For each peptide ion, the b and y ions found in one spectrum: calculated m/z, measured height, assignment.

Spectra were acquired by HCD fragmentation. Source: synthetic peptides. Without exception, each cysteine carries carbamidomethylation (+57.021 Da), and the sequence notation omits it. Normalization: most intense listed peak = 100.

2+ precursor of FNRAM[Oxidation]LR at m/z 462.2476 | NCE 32
175.119 100 (y1)
262.119 11 (b2)
288.203 11 (y2)
388.713 8 (y6++)
418.220 13 (b3)
489.257 5 (b4)
506.276 9 (y4)
636.292 7 (b5)
749.376 6 (b6)
776.420 5 (y6)

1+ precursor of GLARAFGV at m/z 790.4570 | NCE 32
171.113 24 (b2)
175.108 6 (y2)
242.150 24 (b3)
322.176 9 (y3)
393.213 9 (y4)
398.251 100 (b4)
469.288 24 (b5)
549.314 9 (y5)
616.357 15 (b6)
620.352 9 (y6)
673.378 24 (b7)

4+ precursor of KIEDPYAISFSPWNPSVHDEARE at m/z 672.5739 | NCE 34
148.060 18 (y1)
242.186 4 (b2)
292.158 2 (b5++)
304.162 4 (y2)
371.229 10 (b3)
373.690 8 (b6++)
375.199 29 (y3)
378.667 17 (y6++)
409.208 20 (b7++)
428.201 5 (y7++)
465.750 4 (b8++)
471.717 7 (y8++)
479.557 56 (y12+++)
486.256 39 (b4)
504.241 29 (y4)
508.567 13 (y13+++)
509.266 14 (b9++)
520.244 65 (y9++)
577.265 50 (y10++)
583.309 23 (b5)
619.268 24 (y5)
626.316 3 (b11++)
670.305 22 (y11++)
718.831 99 (y12++)
746.372 45 (b6)
756.327 40 (y6)
762.347 40 (y13++)
817.409 100 (b7)
835.882 7 (y14++)
855.396 11 (y7)
879.398 12 (y15++)
930.493 21 (b8)
942.428 10 (y8)
1017.525 11 (b9)
1039.480 93 (y9)
1153.523 25 (y10)

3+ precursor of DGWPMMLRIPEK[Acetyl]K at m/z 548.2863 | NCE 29
147.113 1 (y1)
317.218 4 (y2)
359.135 4 (b3)
528.815 3 (y8++)
543.314 3 (y4)
594.336 5 (y9++)
642.862 100 (y10++)
735.902 2 (y11++)
925.583 1 (y7)
1056.623 3 (y8)

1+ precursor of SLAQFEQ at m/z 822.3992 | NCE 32
147.076 100 (y1)
201.123 91 (b2)
272.160 53 (b3)
400.219 44 (b4)
423.187 35 (y3)
547.287 31 (b5)

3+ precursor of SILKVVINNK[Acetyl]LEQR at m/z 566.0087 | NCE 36
175.119 22 (y1)
201.123 20 (b2)
303.178 54 (y2)
314.207 8 (b3)
358.208 3 (y5++)
432.220 59 (y3)
442.302 7 (b4)
541.371 36 (b5)
545.304 100 (y4)
576.361 7 (b10++)
640.439 36 (b6)
715.410 25 (y5)
753.523 12 (b7)
829.453 24 (y6)
943.496 21 (y7)
981.609 11 (b9)
1056.580 12 (y8)
1155.648 9 (y9)
1254.716 3 (y10)

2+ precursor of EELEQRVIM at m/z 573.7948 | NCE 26
150.058 92 (y1)
259.092 70 (b2)
263.142 54 (y2)
372.177 11 (b3)
393.193 16 (b6++)
442.727 48 (b7++)
444.752 16 (y7++)
499.269 22 (b8++)
518.312 30 (y4)
646.370 94 (y5)
775.413 95 (y6)
785.379 18 (b6)
884.447 91 (b7)
888.497 100 (y7)
997.531 43 (b8)